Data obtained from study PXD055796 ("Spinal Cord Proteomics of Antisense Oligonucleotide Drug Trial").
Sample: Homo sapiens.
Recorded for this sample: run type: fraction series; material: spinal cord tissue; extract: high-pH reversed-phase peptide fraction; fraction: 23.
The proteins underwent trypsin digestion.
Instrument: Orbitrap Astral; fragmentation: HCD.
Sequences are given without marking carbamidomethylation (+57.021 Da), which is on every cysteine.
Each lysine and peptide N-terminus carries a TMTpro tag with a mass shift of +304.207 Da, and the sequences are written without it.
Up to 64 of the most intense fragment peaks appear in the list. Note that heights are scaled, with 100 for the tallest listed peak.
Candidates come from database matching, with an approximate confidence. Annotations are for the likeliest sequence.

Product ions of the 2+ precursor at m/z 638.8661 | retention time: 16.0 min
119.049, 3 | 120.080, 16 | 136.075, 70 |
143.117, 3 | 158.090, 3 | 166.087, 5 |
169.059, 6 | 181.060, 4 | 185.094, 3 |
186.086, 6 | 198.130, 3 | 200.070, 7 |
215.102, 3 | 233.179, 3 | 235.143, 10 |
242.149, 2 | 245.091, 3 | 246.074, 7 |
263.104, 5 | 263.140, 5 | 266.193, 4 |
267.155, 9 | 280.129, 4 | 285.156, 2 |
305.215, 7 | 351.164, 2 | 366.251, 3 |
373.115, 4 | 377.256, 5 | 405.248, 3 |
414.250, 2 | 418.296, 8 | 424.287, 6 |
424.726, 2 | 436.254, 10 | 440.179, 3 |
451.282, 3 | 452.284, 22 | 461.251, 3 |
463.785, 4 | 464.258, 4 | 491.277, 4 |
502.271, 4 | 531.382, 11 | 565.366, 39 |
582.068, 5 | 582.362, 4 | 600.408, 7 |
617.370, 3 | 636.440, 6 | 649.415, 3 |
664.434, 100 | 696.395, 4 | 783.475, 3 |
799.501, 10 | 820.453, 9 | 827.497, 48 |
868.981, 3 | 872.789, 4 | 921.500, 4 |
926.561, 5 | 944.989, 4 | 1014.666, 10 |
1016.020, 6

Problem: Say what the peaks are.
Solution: {"166.087": "y1 +F", "280.129": "y2 +N", "351.164": "y3 +A", "452.284": "b1 +F", "565.366": "b2 +L", "664.434": "b3 +V", "827.497": "b4 +Y", "926.561": "b5 +V", "263.104": "y2-17", "424.287": "a1", "636.440": "a3", "799.501": "a4", "158.090": "internal AN-28", "186.086": "internal AN", "235.143": "internal VY-28", "263.140": "internal VY", "285.156": "internal VAN", "120.080": "Imm-F", "136.075": "Imm-Y", "305.215": "intact tag"}

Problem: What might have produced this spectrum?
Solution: FLVYVANF
Est. probability: 99%

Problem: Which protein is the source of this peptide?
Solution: Rab GDP dissociation inhibitor beta (GDI2, P50395), residues 143 to 150.

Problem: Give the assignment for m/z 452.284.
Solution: Identity of m/z 452.284: b1 - the first residue (F), charge 1+.